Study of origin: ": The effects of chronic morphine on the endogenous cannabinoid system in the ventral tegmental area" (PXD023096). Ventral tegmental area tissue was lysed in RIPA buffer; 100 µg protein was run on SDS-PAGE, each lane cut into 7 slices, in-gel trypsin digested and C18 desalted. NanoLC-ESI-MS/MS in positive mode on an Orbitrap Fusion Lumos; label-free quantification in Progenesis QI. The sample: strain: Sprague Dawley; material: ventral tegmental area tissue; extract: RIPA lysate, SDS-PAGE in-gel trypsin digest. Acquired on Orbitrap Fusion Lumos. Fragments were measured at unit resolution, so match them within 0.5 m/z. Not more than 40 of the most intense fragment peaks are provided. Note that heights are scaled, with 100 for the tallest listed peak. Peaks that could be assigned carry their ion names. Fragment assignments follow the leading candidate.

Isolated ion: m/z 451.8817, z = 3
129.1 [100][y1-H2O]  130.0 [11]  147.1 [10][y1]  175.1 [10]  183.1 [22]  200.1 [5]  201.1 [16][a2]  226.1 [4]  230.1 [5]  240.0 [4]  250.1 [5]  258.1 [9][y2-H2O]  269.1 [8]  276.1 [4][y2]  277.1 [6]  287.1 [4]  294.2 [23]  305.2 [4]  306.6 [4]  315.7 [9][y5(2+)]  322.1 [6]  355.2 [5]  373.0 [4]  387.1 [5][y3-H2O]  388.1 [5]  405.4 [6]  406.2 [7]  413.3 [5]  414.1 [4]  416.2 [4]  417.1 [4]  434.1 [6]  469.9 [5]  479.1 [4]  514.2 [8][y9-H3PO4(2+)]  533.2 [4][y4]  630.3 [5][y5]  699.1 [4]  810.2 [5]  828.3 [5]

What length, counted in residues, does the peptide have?
Number of residues: 11.

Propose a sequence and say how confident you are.
EVAKES[Phospho]PKEEK
Reliability: 99%
Other possibilities: none

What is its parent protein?
Neurofilament medium polypeptide (Nefm, P12839), residues 638 to 648.